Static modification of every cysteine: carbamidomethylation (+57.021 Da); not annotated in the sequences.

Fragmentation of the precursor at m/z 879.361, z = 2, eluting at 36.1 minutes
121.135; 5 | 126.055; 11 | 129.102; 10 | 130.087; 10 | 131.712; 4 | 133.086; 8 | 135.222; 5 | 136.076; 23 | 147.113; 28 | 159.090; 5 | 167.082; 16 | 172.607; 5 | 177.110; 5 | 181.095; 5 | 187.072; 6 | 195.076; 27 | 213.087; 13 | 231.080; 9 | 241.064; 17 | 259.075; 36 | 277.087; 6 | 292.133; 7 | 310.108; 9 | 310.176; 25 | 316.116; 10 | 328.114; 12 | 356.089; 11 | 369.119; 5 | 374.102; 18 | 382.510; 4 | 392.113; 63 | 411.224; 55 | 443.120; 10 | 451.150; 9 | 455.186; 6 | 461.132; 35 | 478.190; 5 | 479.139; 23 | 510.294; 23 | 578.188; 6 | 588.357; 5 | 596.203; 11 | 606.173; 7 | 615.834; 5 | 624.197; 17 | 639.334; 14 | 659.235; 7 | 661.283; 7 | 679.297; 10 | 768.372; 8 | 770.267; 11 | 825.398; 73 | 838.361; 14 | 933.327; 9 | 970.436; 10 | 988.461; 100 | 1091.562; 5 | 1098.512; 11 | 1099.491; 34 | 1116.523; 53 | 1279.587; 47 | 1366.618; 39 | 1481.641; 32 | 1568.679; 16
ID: (ac)-M(ox)SDSYQYGEEVTYK
Estimated probability: 0.99
Monoisotopic mass: 1756.7138 Da; Intensity explained: 77%; Cleavages seen: 13 of 13; From protein: Complement factor H (CFH, P08603); Location: 945-958; Species: Homo sapiens; Order taken from the database: none
Fragment matches: 129.10 -> y1-H2O, 130.09 -> y1-NH3, 136.08 -> imm(Y), 147.11 -> y1, 187.07 -> GE internal, 213.09 -> b2-CH4SO, 259.08 -> b2-H2O, 277.09 -> b2, 310.18 -> y2, 316.12 -> GEE internal, 328.11 -> b3-CH4SO, 374.10 -> b3-H2O, 392.11 -> b3, 411.22 -> y3, 451.15 -> a4, 461.13 -> b4-H2O, 478.19 -> QYGE internal, 479.14 -> b4, 510.29 -> y4, 624.20 -> b5-H2O, 639.33 -> y5, 768.37 -> y6, 770.27 -> b6, 825.40 -> y7, 933.33 -> b7, 988.46 -> y8, 1098.51 -> y9-H2O, 1099.49 -> y9-NH3, 1116.52 -> y9, 1279.59 -> y10, 1366.62 -> y11, 1481.64 -> y12, 1568.68 -> y13

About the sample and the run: This one is from Homo sapiens. The method of fragmentation was HCD.